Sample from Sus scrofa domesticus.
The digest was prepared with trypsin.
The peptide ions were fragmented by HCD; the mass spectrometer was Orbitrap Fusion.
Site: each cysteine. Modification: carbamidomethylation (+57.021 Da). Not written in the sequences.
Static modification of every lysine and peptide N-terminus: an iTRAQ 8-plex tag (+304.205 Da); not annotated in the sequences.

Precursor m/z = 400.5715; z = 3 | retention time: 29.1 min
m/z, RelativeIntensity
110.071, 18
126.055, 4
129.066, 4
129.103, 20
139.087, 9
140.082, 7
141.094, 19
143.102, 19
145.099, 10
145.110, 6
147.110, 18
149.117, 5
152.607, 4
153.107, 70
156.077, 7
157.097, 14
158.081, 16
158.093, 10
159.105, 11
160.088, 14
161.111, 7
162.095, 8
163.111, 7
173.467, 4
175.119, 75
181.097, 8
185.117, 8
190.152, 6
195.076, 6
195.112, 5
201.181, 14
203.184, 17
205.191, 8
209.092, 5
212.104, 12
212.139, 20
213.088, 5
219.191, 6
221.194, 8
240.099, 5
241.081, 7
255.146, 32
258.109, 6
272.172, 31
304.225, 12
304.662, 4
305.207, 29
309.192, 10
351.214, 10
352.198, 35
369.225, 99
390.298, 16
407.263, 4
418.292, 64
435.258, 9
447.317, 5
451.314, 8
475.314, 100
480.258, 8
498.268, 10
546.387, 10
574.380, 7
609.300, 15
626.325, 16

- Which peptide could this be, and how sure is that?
  LGVQEPPR (99%)

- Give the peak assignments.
  y1 175.119 | y2 272.172 | y3 369.225 | y3²⁺ 185.117 | y4 498.268 | y5 626.325 | b1 418.292 | b2 475.314 | b3 574.380 | y1-NH3 158.093 | y2-NH3 255.146 | y3-H2O 351.214 | y3-NH3 352.198 | y4-H2O 480.258 | y5-NH3 609.300 | y5-H2O²⁺ 304.662 | a1 390.298 | a2 447.317 | a3 546.387 | internal-GV-CO 129.103 | internal-GV 157.097 | internal-PP 195.112 | internal-QE-H2O 240.099 | internal-QE 258.109

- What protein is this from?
  Titin (A0A480SN35), residues 2766 to 2773 (not unique: other genes encoding it, 1).

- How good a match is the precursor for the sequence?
  Error in ppm: -4.2 (calculated m/z 400.5732).